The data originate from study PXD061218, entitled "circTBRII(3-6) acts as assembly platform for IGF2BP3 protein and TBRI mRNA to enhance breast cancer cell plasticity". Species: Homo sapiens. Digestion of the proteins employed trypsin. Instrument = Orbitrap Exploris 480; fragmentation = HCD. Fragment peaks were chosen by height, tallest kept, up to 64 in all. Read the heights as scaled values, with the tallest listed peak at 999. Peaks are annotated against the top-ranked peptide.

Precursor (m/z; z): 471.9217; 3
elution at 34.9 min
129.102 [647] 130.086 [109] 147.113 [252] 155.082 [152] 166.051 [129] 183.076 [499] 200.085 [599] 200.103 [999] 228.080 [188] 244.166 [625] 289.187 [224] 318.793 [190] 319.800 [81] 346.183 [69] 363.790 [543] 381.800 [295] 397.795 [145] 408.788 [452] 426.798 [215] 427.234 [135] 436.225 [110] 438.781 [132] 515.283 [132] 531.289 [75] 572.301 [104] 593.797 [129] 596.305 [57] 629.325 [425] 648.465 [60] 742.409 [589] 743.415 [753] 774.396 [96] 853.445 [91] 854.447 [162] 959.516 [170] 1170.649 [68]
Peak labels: no assignments
Matches: unassigned
Neutral mass: 1412.743 Da